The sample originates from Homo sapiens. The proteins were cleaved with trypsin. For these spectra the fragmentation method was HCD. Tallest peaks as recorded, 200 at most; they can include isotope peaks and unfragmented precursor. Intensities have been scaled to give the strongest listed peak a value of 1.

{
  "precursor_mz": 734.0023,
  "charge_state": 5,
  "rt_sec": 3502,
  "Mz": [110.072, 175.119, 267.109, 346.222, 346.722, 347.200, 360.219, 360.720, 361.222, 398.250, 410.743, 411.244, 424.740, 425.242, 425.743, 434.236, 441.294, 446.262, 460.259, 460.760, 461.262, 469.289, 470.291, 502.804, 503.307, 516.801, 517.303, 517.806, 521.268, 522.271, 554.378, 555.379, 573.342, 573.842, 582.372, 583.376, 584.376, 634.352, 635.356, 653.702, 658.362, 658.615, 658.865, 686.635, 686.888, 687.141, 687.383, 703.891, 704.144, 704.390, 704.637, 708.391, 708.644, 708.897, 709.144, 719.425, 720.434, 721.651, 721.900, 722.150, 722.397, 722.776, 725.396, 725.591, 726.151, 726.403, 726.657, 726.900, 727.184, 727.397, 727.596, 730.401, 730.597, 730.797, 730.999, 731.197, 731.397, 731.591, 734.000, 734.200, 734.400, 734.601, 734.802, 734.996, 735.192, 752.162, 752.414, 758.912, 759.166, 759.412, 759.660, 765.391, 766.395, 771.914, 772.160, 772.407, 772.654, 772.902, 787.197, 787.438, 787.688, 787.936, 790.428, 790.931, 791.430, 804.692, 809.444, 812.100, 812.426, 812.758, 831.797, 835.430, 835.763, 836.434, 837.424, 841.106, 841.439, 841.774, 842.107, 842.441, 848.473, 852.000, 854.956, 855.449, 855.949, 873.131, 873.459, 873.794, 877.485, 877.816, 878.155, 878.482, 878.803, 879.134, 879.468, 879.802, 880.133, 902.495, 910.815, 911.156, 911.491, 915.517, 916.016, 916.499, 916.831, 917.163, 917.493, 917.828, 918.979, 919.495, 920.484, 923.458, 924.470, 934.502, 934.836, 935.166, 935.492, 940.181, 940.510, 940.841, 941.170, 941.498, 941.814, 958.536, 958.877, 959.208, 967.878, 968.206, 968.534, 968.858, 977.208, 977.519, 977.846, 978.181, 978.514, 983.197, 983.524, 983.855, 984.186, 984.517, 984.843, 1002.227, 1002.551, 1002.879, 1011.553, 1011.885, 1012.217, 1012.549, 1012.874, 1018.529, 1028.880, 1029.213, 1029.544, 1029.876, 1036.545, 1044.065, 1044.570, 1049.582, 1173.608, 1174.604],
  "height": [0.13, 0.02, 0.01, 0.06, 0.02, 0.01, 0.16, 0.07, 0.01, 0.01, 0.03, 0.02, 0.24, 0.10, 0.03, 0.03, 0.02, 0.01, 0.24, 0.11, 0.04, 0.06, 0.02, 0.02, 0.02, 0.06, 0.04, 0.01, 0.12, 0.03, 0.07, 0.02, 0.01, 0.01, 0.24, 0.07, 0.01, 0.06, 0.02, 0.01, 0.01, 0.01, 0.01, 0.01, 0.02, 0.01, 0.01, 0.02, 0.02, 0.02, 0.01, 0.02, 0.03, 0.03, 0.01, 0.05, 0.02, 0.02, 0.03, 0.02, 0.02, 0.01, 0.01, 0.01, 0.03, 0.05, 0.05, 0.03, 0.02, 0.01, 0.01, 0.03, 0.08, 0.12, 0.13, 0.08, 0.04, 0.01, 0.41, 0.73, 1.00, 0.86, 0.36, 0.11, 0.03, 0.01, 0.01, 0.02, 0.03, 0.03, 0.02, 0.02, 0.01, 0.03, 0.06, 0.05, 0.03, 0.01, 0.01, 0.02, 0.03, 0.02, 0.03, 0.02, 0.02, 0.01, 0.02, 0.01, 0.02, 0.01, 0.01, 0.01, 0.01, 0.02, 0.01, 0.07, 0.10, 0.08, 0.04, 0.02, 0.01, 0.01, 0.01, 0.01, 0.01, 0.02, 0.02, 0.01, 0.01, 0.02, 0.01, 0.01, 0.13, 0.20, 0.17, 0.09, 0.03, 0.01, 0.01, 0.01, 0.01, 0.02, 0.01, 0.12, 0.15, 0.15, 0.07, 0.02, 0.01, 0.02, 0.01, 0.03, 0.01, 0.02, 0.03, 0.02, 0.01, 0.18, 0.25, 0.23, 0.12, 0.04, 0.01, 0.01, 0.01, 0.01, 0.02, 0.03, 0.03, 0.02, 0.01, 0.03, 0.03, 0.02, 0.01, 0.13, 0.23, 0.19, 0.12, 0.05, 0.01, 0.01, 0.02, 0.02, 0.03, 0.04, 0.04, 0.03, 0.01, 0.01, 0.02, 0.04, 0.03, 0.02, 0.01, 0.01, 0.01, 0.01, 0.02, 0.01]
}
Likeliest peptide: RLQALHEAILSIREAQQELHRHLSAMLSSTAR, very strong, 99%
Chemical formula: C156H265N53O47S | Calculated monoisotopic mass: 3664.9696 Da | Bond coverage: 23 of 31 | Species: Homo sapiens | Observed mass: 3664.975 Da
Labelled peaks: 110.072 imm H | 175.119 y1 | 267.109 int(HE) | 347.200 y3 | 360.219 b6++ | 360.720 b6++ isotope | 361.222 b6++ 2nd isotope | 398.250 b3 | 424.740 b7++ | 425.242 b7++ isotope | 425.743 b7++ 2nd isotope | 434.236 y4 | 441.294 a4 | 460.259 b8++ | 460.760 b8++ isotope | 461.262 b8++ 2nd isotope | 469.289 b4 | 470.291 b4 isotope | 516.801 b9++ | 517.303 b9++ isotope | 517.806 b9++ 2nd isotope | 521.268 y5 | 522.271 y5 isotope | 554.378 a5 | 555.379 a5 isotope | 573.342 b10++ | 573.842 b10++ isotope | 582.372 b5 | 583.376 b5 isotope | 584.376 b5 2nd isotope | 634.352 y6 | 635.356 y6 isotope | 719.425 b6 | 720.434 b6 isotope | 730.401 prec-H2O^5 | 730.597 prec-NH3^5 | 730.797 prec-NH3^5 isotope | 730.999 prec-NH3^5 2nd isotope | 731.197 prec-NH3^5 3rd isotope | 734.000 prec^5 | 734.200 prec^5 isotope | 734.400 prec^5 2nd isotope | 734.601 prec^5 3rd isotope | 765.391 y7 | 766.395 y7 isotope | 790.428 y14++ | 790.931 y14++ isotope | 791.430 y14++ 2nd isotope | 812.100 y21+++ | 831.797 b21+++ | 836.434 y8 | 841.106 y22+++ | 841.439 y22+++ isotope | 841.774 y22+++ 2nd isotope | 842.107 y22+++ 3rd isotope | 848.473 b7 | 854.956 y15++ | 877.485 b22+++ | 877.816 b22+++ isotope | 878.155 b22+++ 2nd isotope | 878.803 y23+++ | 879.134 y23+++ isotope | 879.468 y23+++ 2nd isotope | 879.802 y23+++ 3rd isotope | 915.517 b16++ | 916.016 b16++ isotope | 916.499 y24+++ | 916.831 y24+++ isotope | 917.163 y24+++ 2nd isotope | 917.493 y24+++ 3rd isotope | 918.979 y16++ | 923.458 y9 | 940.181 y25+++ | 940.510 y25+++ isotope | 940.841 y25+++ 2nd isotope | 941.170 y25+++ 3rd isotope | 967.878 b25+++ | 968.206 b25+++ isotope | 968.534 b25+++ 2nd isotope | 983.197 y26+++ | 983.524 y26+++ isotope | 983.855 y26+++ 2nd isotope | 984.186 y26+++ 3rd isotope | 1011.553 b26+++ | 1011.885 b26+++ isotope | 1012.217 b26+++ 2nd isotope | 1012.549 b26+++ 3rd isotope | 1018.529 y18++ | 1028.880 y27+++ | 1029.213 y27+++ isotope | 1029.544 y27+++ 2nd isotope | 1029.876 y27+++ 3rd isotope | 1036.545 y10 | 1044.065 b18++ | 1044.570 b18++ isotope | 1173.608 y11 | 1174.604 y11 isotope